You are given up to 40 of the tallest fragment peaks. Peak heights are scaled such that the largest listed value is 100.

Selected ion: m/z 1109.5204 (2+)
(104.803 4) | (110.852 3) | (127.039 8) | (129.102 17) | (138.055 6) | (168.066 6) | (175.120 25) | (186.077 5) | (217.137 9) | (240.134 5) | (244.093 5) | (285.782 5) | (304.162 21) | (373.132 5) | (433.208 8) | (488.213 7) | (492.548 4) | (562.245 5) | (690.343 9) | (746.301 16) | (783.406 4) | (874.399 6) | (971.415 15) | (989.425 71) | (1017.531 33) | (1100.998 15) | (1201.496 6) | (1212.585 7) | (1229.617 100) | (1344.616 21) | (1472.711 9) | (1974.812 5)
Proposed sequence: MLGGEEEKDPDAQKKEEER [almost certain, 99%]
Mods: none
Calculated mass: 2217.0219 Da
Share of listed intensity explained: 84%
Bonds covered: 10 of 18
Protein match: Complexin-2 (CPLX2, Q6PUV4)
Location: 19-37
Taxon: Homo sapiens
Observed mass: 2217.026 Da
Peak identities:
175.120,y1
304.162,y2
433.208,y3
562.245,y4
690.343,y5
1017.531,y8
1229.617,y10
1344.616,y11
1472.711,y12
488.213,b5
746.301,b7
874.399,b8
989.425,b9
1201.496,b11
1212.585,y10-17
971.415,b9-18
217.137,a2
1100.998,p-17(2+)
244.093,int. GGE
373.132,int. GGEE

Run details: Source organism: Homo sapiens. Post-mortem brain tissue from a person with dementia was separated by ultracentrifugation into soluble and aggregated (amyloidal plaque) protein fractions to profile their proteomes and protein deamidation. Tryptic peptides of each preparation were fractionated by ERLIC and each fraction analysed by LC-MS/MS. The protease here was trypsin. Spectra were acquired by HCD fragmentation.